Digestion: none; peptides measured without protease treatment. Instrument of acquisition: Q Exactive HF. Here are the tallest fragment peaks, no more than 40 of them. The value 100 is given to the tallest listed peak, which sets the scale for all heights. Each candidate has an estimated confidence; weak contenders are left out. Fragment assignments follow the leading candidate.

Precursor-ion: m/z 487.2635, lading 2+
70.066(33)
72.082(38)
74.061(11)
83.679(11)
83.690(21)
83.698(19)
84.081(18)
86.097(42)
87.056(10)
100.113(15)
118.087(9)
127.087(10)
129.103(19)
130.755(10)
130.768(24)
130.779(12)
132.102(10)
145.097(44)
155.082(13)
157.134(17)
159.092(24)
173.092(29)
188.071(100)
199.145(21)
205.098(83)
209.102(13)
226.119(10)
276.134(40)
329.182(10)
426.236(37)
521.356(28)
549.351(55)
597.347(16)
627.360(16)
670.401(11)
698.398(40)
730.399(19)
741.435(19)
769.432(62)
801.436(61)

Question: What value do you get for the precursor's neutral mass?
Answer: The value is 972.512 Da, the product of (m/z − 1.00728) and 2.

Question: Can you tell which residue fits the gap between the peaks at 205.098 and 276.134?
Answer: The step is 71.036; alanine (A) has residue mass 71.037 and matches it.

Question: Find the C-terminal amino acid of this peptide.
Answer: Tryptophan (W)

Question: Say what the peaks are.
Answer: 72.082 imm. V | 74.061 imm. T | 145.097 a2 | 155.082 b2-18 | 159.092 imm. W | 173.092 b2 | 205.098 y1 | 226.119 b3-18 | 276.134 y2 | 627.360 b6 | 670.401 a7 | 698.398 b7 | 730.399 y6 | 741.435 a8 | 769.432 b8 | 801.436 y7

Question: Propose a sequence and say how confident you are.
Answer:
  ATAQRVAAW: 0.99

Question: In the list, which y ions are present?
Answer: y1, y2, y6 and y7.

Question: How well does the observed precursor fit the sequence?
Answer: Taking 487.2643 as the calculated m/z, the error equals -1.7 ppm.

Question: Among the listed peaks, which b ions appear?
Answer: b2, b6, b7 and b8.